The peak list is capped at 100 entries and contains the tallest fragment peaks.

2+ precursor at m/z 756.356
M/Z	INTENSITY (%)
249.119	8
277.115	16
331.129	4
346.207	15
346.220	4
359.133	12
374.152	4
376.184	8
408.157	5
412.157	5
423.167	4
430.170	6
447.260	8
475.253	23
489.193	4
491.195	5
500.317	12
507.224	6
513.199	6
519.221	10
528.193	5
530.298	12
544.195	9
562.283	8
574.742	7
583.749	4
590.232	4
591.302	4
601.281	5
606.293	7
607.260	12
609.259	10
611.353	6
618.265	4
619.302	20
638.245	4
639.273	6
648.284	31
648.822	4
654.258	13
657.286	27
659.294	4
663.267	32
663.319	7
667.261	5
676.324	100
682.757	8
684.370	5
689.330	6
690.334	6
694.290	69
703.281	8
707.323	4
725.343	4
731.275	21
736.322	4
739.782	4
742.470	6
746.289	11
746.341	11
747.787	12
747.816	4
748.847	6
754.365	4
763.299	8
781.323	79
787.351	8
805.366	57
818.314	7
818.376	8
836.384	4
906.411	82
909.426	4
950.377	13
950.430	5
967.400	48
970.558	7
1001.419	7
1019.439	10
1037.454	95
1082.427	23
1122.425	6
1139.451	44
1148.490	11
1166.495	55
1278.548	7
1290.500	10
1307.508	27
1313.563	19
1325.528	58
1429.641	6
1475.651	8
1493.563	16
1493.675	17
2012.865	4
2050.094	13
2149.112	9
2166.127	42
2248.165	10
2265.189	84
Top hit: VVFEMTEGGSEAQK
P(correct): 0.99
Not ruled out: n/a
Elemental formula: C64H102N16O24S | Matched intensity: 39%
Fragment assignments:
m/z 346.207: b3
m/z 376.184: internal VFE
m/z 408.157: internal FEM
m/z 447.260: a4
m/z 475.253: b4
m/z 507.224: internal VFEM
m/z 562.283: y5
m/z 574.742: y11-H2O 2+
m/z 583.749: y11 2+
m/z 606.293: b5
m/z 619.302: y6
m/z 648.284: y12-H2O 2+
m/z 657.286: y12 2+
m/z 659.294: y7-NH3
m/z 676.324: y7
m/z 689.330: b6-H2O
m/z 787.351: y8-H2O
m/z 805.366: y8
m/z 818.376: b7-H2O
m/z 836.384: b7
m/z 906.411: y9
m/z 950.430: b9
m/z 1019.439: b10-H2O
m/z 1037.454: b10
m/z 1148.490: b11-H2O
m/z 1166.495: b11
m/z 1313.563: y12
Likely co-fragmented peptide: GEWGDWSSSC[Carbamidomethyl]QGR, 2+, precursor 756.30. Ions: b4 430.170, y5 607.260, y6 694.290, b6 731.275, y7 781.323, y8 967.400, y9 1082.427, y10 1139.451, y11 1325.528

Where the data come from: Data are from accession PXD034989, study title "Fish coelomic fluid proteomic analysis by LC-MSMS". Cleavage enzyme: trypsin. Acquired on timsTOF Pro.